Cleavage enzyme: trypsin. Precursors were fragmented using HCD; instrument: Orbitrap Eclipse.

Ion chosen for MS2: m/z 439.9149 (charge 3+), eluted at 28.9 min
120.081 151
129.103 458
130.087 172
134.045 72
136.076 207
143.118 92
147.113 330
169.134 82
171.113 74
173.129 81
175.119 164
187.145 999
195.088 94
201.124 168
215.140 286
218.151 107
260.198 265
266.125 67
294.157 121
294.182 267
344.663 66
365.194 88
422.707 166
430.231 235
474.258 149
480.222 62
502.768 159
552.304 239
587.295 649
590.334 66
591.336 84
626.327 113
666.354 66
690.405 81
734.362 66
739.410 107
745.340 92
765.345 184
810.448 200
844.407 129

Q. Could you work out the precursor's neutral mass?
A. Computed: 1316.723 Da. Method: (m/z − 1.00728) × 3.

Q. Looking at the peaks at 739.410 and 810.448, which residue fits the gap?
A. The distance between the peaks is 71.038, which fits the residue mass of alanine (A), 71.037.

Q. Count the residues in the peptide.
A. Peptide length = 12 residues.

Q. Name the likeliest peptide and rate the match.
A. TLVGHALHNDLK - near certain, 99%

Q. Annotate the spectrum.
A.
* 147.11 = y(1)+
* 260.20 = y(2)+
* 626.33 = y(5)+
* 739.41 = y(6)+
* 810.45 = y(7)+
* 474.26 = y(8)++
* 502.77 = y(9)++
* 552.30 = y(10)++
* 215.14 = b(2)+
* 129.10 = y(1)-H2O+
* 130.09 = y(1)-NH3+
* 187.15 = a(2)+
* 195.09 = internal GH
* 266.13 = internal GHA
* 294.16 = internal VGH
* 365.19 = internal LHN
* 480.22 = internal LHND

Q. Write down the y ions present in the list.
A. y1, y2, y5, y6, y7, y8, y9 and y10.

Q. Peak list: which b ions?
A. b2.